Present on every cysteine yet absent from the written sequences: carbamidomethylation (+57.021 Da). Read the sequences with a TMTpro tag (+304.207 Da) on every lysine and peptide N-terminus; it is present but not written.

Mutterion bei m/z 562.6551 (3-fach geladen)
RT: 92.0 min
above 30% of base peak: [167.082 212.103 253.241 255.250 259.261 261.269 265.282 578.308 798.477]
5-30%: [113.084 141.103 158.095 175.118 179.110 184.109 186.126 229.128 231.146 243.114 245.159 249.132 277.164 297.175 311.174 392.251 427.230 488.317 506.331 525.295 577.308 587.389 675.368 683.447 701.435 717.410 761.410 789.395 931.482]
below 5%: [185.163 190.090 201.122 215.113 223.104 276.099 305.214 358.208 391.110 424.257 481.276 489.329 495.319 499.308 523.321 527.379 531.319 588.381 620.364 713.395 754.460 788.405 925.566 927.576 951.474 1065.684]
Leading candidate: SADPNVPNVIVTR (0.99)
Chemical formula: C67[13C]7H125N19[15N]2O23 | Monoisotopic mass: 1684.9433 Da | Share of listed intensity explained: 28% | Bonds covered: 9 of 12 | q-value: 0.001 | Taxon: Cricetulus griseus | Neutral mass: 1684.943 Da | Residues whose order the peaks leave open: A2-D3, I10-T12
Identified fragments:
y1-NH3	158.10
y1	175.12
intact tag	305.21
y3-NH3	358.21
b1	392.25
int. PNVI	424.26
y4	488.32
int. PNVIV	523.32
b3	578.31
y5	587.39
b4	675.37
y6	701.44
a5	761.41
b5	789.40
y7	798.48

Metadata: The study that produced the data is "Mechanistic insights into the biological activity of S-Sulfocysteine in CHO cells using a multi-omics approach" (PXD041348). Species of origin: Cricetulus griseus. The sample: run type: fraction series; strain: CHO-K1 GS; material: cells; extract: tryptic peptides, high pH reversed-phase fraction; fraction: fraction 2. The sample was digested using trypsin. The measurements were made on timsTOF Pro.